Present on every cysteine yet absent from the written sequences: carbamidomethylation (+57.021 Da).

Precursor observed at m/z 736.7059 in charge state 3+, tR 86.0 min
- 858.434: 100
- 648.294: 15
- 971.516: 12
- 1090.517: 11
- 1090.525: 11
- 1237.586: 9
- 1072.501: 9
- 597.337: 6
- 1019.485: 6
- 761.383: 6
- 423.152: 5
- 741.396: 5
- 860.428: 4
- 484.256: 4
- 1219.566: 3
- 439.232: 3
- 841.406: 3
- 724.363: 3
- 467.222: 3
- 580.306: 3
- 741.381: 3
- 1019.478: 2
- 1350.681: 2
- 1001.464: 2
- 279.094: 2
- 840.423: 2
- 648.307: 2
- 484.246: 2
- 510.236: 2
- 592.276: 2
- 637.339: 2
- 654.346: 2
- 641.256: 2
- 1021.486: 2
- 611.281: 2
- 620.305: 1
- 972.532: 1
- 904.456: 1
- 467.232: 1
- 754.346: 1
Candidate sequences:
1) QQNLLGSYDAFLPIGDNNTK 0.99
PTMs: none
Chemical formula: C97H150N26O33
Monoisotopic mass: 2207.0859 Da
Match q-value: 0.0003
Neutral mass: 2207.096 Da
Residues the ladder does not order: Q1-L4, G15-K20
Labelled peaks: 423.152 (internal GSYD) | 467.222 (b4-NH3) | 484.256 (b4) | 580.306 (b5-NH3) | 597.337 (b5) | 611.281 (internal PIGDNN) | 637.339 (b6-NH3) | 648.294 (y6) | 654.346 (b6) | 724.363 (b7-NH3) | 741.396 (b7) | 761.383 (y7) | 840.423 (y8-H2O) | 841.406 (y8-NH3) | 858.434 (y8) | 904.456 (b8) | 971.516 (y9) | 1001.464 (b9-H2O) | 1019.478 (b9) | 1072.501 (b10-H2O) | 1090.517 (b10) | 1219.566 (b11-H2O) | 1237.586 (b11) | 1350.681 (b12)

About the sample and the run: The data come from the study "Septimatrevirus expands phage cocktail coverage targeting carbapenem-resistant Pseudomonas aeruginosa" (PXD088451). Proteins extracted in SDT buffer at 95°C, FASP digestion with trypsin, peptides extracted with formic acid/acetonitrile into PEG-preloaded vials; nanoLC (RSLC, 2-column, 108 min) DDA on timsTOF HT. Cleavage enzyme: trypsin. Instrument: timsTOF HT.